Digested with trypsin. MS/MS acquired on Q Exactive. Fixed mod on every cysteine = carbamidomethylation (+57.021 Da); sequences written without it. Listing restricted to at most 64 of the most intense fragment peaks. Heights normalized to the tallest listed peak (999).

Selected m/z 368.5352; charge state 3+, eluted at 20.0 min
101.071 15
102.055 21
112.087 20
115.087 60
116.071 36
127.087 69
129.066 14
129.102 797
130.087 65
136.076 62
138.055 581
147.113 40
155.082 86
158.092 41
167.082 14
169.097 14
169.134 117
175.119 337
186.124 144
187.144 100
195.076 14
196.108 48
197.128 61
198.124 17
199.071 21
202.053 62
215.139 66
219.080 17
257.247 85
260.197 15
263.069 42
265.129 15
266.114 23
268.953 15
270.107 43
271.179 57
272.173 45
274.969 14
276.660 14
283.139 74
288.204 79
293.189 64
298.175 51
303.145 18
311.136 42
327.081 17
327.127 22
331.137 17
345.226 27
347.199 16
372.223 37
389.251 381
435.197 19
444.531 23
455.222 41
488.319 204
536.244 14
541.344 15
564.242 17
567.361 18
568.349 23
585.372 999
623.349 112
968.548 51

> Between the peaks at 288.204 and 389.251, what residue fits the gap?
For a gap of 101.047, the match is threonine (T), with residue mass 101.048.

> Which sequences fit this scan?
AM[Oxidation]DGKPVTIR
Match probability: 99%

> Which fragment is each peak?
y1: 175.119
y2: 288.204
y3: 389.251
y4: 488.319
y5: 585.372
y5++: 293.189
b2: 219.080
y1-NH3: 158.092
y2-NH3: 271.179
y3-NH3: 372.223
y3-H2O++: 186.124
y5-H2O: 567.361
y5-NH3: 568.349
y9-CH4SO: 968.548
b2-CH4SO: 155.082
b3-CH4SO: 270.107
b4-CH4SO: 327.127
b5-CH4SO: 455.222
parent-CH4SO+++: 347.199
int PV-CO: 169.134
int TI-CO: 187.144
int PV: 197.128
int TI: 215.139
int M[Oxidation]D: 263.069
int PVT: 298.175
immonium R-NH3: 112.087

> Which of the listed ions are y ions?
y1, y2, y3, y4 and y5.

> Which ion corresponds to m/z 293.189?
m/z 293.189, ion y5++, the last 5 residues (PVTIR), charge 2+.

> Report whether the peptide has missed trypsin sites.
Missed sites: 0.